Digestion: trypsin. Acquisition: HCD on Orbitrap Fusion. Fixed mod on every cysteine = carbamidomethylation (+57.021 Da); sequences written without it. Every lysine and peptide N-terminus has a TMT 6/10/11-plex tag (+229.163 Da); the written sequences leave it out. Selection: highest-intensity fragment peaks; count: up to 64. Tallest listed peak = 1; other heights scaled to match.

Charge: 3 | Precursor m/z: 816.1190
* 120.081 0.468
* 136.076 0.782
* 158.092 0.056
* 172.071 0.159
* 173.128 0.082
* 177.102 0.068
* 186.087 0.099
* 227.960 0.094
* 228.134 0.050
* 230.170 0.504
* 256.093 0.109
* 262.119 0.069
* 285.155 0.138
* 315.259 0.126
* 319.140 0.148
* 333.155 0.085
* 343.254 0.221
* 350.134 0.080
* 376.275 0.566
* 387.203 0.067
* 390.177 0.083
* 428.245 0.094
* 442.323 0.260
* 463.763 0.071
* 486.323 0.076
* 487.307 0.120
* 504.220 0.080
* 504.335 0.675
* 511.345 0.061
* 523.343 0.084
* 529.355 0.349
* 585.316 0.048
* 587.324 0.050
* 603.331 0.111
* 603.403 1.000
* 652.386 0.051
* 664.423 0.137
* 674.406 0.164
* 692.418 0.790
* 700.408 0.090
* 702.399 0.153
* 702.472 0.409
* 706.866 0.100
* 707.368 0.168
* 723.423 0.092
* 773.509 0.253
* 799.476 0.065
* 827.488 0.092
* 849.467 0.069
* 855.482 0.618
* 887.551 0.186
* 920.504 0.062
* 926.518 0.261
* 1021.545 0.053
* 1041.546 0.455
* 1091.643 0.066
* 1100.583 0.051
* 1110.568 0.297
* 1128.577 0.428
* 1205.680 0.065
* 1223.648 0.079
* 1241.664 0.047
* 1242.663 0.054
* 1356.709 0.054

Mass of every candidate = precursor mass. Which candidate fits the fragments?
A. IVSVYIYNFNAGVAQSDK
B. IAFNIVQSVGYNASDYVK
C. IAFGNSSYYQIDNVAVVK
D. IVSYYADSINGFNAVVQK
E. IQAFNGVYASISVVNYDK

Which one? D, IVSYYADSINGFNAVVQK.

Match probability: 99%
Marked peaks:
120.081 → F immonium
136.076 → Y immonium
158.092 → NA-CO internal
172.071 → NG internal
186.087 → NA internal
228.134 → IN internal
230.170 → tag ion
262.119 → FN internal
285.155 → ING internal
315.259 → a1
319.140 → NGF internal
333.155 → FNA internal
343.254 → b1
350.134 → YAD internal
376.275 → y1
390.177 → GFNA internal
442.323 → b2
486.323 → y2-H2O
487.307 → y2-NH3
504.335 → y2
511.345 → b3-H2O
529.355 → b3
603.403 → y3
664.423 → a4
674.406 → b4-H2O
692.418 → b4
702.472 → y4
773.509 → y5
827.488 → a5
855.482 → b5
887.551 → y6
926.518 → b6
1041.546 → b7
1091.643 → y8
1100.583 → a8
1110.568 → b8-H2O
1128.577 → b8
1205.680 → y9
1223.648 → b9-H2O
1241.664 → b9
1242.663 → b9 M+1